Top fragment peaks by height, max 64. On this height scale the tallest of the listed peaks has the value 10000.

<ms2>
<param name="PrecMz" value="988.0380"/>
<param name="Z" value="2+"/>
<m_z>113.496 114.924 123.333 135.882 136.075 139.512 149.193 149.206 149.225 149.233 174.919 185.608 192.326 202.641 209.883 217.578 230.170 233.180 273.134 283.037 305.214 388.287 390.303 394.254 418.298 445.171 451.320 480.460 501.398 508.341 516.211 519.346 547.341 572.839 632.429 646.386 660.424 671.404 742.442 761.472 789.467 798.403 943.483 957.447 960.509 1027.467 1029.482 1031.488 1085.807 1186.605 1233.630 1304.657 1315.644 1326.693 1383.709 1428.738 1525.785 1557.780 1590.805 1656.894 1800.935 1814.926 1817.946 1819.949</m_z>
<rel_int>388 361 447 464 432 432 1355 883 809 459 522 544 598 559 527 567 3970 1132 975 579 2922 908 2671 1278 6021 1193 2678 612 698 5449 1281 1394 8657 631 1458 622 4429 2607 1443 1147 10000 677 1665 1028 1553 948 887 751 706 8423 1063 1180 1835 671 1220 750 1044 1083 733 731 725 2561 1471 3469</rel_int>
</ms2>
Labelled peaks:
451.320  y1 +K(+304.21)
508.341  y2 +G
671.404  y3 +Y
742.442  y4 +A
960.509  y5 +W(+31.99)
1186.605  y7 +PE
1315.644  y8 +E
1428.738  y9 +I
1557.780  y10 +E
418.298  b1 +(+304.21)-L
547.341  b2 +E
660.424  b3 +I
789.467  b4 +E
1233.630  b7 +PEW(+31.99)
1304.657  b8 +A
943.483  y5-NH3
390.303  a1
519.346  a2
632.429  a3
761.472  a4
445.171  internal PEW(+31.99)
516.211  internal PEW(+31.99)A
136.075  immonium Y
305.214  tag ion
Plausible peptides:
#1 (+304.21)-LEIEPEW(+31.99)AYGK(+304.21) - very likely, 90%
Monoisotopic mass: 1974.0595 Da
Mass error: +1.0 ppm
Explained intensity: 65%
Protein: Peptidyl-prolyl cis-trans isomerase FKBP3 (Fkbp3, Q62446)
Residues: 190-200
Residues the ladder does not order: P5-E6

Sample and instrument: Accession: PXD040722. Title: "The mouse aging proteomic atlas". In terms of species, the sample is from Mus musculus. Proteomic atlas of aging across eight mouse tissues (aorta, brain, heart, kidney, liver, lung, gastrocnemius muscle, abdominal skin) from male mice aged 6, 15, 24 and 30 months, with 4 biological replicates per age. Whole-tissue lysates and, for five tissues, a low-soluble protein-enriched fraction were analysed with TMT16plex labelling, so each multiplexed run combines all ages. The sample: strain: C57BL/6J; genotype: wild type; mixed in run: ages 6, 15, 24 and 30 months. Proteolytic enzyme: trypsin. Acquisition was done on Orbitrap Fusion Lumos.